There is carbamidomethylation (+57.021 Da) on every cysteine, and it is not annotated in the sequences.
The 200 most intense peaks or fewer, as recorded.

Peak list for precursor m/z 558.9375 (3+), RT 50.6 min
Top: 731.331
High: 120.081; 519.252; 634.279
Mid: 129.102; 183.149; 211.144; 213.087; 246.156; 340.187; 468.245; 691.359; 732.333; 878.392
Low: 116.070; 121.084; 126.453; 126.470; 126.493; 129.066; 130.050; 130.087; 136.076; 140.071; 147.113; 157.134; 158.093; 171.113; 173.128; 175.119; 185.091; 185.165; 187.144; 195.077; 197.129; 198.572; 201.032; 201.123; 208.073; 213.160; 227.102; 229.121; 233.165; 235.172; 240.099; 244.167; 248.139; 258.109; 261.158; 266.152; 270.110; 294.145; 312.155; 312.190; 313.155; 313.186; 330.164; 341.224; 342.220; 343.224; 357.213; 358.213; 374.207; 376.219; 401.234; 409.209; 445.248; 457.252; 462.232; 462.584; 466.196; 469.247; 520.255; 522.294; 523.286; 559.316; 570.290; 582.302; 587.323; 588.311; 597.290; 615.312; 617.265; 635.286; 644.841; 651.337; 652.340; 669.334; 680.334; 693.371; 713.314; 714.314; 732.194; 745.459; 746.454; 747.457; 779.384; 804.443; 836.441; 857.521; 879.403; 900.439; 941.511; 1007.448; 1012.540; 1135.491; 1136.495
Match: ETVPLEQFPDGSEAR (0.99)
Chemical formula: C72H111N19O27; Monoisotopic mass: 1673.7897 Da; Mass error: +0.6 ppm; Bonds covered: 10 of 14; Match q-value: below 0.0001; Protein match: Aromatic-L-amino-acid decarboxylase (SMACR_00940, A0A8S8ZWU6); Position in protein: 166-180; Organism: Sordaria macrospora; Precursor neutral mass: 1673.791 Da; Order taken from the database: E1-V3, P4-L5, S12-E13
Assignments:
y1 175.119
y2 246.156
y4 462.232
y5 519.252
y6 634.279
y7 731.331
y8 878.392
y10 1135.491
b3 330.164
b6 669.334
y1-NH3 158.093
y6-NH3 617.265
y7-H2O 713.314
b2-H2O 213.087
b3-H2O 312.155
b4-H2O 409.209
b5-H2O 522.294
b6-H2O 651.337
b7-H2O 779.384
TV-CO internal 173.128
PL-CO internal 183.149
VP internal 197.129
TV internal 201.123
PL internal 211.144
EQ-H2O internal 240.099
EQ internal 258.109
PDG internal 270.110
PLE internal 340.187
PLEQ internal 468.245
PLEQF internal 615.312
immonium F 120.081
immonium F isotope 121.084
PLEQ internal isotope 469.247
y5 isotope 520.255
y6 isotope 635.286
b6-H2O isotope 652.340
y7-H2O isotope 714.314
y7 isotope 732.333
y8 isotope 879.403
y10 isotope 1136.495

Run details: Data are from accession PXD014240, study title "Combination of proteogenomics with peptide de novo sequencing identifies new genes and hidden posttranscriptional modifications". Source species: Sordaria macrospora. Sample details: strain: R19027 (wild type); genotype: wild type; genome: PRJNA391581; material: mycelium; time: 7 days; medium: BMM liquid medium; method: trypsin digestion, pH 8. Proteins were subjected to digestion with trypsin.